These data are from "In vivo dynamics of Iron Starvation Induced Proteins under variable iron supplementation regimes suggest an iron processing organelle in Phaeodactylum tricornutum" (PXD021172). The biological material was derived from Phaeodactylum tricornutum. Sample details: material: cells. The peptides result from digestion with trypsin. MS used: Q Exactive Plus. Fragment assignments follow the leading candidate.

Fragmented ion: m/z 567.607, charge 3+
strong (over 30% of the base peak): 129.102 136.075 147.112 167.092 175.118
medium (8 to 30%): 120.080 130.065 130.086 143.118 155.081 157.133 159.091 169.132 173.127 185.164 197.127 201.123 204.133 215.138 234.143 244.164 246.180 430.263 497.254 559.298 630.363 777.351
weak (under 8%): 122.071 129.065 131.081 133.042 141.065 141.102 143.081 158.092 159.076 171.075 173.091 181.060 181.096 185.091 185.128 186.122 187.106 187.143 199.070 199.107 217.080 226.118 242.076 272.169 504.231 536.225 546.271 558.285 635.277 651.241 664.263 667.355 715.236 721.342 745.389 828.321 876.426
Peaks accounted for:
mz,ion
147.112,y1 +K
246.180,y2 +V
630.363,y5 +PTW
745.389,y6 +D
715.236,b7
828.321,b8 +L
536.225,b10^2 +KD
635.277,b12^2 +PT
129.102,y1-H2O
130.086,y1-NH3
651.241,b7-CH4SO
167.092,a1
546.271,precursor-CH4SO^3
159.091,immonium W
Top hit: (cam)-HGGSGDM(ox)LKDPTWVK (outside chance, 35%); or (cam)-H(ox)GGSGDMLKDPTWVK (outside chance, 25%); or H(cam)GGSGDM(ox)LKDPTWVK (outside chance, 10%); or HGGSGD(cam)M(ox)LKDPTWVK (outside chance, 5%)